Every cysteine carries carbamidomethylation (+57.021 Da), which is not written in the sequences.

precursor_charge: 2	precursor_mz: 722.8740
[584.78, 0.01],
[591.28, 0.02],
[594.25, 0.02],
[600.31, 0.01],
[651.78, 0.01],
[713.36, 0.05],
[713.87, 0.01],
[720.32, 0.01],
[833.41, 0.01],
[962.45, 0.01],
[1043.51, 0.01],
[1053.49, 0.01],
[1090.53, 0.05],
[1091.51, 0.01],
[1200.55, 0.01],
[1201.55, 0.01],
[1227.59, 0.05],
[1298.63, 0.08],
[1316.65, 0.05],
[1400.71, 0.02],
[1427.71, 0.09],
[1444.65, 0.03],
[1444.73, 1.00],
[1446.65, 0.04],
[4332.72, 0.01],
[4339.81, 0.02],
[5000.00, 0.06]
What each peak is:
1444.73  prec
1298.63  b11
1227.59  b10
1090.53  b9
713.87  prec-H2O²⁺
Call: MLRPFQSETHAK
Confidence: fairly high, 90%
Modifications: none
Formula: C63H101N19O18S
Theoretical neutral mass: 1443.7293 Da
Mass error: +2.9 ppm
Matched intensity: 68%
Backbone bonds with an ion: 3 of 11
Observed mass: 1443.733 Da
Order taken from the database: M1-T9

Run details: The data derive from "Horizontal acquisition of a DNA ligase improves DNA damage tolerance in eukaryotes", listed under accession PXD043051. This one is from Adineta vaga. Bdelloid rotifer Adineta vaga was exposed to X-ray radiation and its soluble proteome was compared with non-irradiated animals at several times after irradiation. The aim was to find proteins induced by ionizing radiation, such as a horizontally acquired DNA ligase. Enzyme: trypsin. Spectra were acquired on timsTOF Pro.